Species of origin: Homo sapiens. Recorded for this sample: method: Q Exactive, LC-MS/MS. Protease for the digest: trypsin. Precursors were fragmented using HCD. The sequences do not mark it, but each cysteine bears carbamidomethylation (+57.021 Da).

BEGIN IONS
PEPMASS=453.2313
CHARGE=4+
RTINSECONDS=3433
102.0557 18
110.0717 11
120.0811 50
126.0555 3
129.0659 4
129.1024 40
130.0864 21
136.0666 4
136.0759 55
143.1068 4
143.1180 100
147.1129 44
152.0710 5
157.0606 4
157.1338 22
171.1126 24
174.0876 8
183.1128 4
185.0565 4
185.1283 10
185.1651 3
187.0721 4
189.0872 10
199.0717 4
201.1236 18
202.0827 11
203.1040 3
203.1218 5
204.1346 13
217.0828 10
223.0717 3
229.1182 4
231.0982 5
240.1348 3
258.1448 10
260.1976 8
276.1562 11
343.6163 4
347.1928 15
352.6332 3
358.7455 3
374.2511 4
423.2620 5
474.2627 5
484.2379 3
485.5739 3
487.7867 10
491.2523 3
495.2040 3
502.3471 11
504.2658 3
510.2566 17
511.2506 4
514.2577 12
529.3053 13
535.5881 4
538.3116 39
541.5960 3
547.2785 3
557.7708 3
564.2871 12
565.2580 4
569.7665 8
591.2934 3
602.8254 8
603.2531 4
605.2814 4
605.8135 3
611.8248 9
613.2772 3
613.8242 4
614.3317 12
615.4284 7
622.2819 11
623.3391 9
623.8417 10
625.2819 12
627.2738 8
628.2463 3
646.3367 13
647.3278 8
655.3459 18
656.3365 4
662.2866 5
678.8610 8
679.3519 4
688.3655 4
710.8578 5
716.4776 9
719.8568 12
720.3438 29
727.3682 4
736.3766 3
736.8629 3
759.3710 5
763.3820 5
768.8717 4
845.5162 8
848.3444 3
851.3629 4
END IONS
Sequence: GLNSESM(+15.99)TEETLKRAK
ID confidence: high
Theoretical neutral mass: 1808.8938 Da | Precursor error: +1.3 ppm | Share of listed intensity explained: 45% | From protein: Carbamoyl-phosphate synthase [ammonia], mitochondrial (CPS1, P31327) | Order not fixed by the main ion series: G1-L2, R14-A15
Ion assignments: 102.0557 = E immonium, 129.1024 = y1-H2O, 130.0864 = y1-NH3, 143.1180 = a2, 147.1129 = y1, 171.1126 = b2, 201.1236 = y2-NH3, 358.7455 = y6²⁺, 374.2511 = y3, 423.2620 = y7²⁺, 487.7867 = y8²⁺, 502.3471 = y4, 529.3053 = y9-H2O²⁺, 538.3116 = y9²⁺, 547.2785 = y14³⁺, 602.8254 = y10-H2O²⁺, 611.8248 = y10²⁺, 615.4284 = y5, 623.3391 = y11-CH4SO²⁺, 623.8417 = y11-CH4SO²⁺ M+1, 646.3367 = y11-H2O²⁺, 655.3459 = y11²⁺, 710.8578 = y12-H2O²⁺, 716.4776 = y6, 719.8568 = y12²⁺, 763.3820 = y13²⁺, 845.5162 = y7